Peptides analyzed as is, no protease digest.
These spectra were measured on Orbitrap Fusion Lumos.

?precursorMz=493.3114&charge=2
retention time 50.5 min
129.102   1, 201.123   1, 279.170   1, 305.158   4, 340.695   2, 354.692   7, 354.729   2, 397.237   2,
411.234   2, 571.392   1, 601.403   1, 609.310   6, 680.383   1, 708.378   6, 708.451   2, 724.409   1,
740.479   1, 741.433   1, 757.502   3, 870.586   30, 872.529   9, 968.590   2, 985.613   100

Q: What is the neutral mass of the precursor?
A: Result 984.608 Da; calc: (m/z − 1.00728) × 2.

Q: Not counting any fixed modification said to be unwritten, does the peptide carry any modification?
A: Nope.

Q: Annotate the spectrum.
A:
* 601.40 = y5
* 757.50 = y6
* 870.59 = y7
* 741.43 = b6
* 740.48 = y6-NH3
* 724.41 = b6-NH3
* 201.12 = a2
* 985.61 = precursor

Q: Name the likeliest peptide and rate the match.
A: DLRVTRLL
Match confidence: high

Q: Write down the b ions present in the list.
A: b6.

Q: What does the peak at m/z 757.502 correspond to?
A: m/z 757.502 is labelled y6, which refers to the last 6 residues (RVTRLL), charge 1+.

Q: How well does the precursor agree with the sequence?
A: The calculated value is m/z 493.3113, and the resulting error is +0.2 ppm.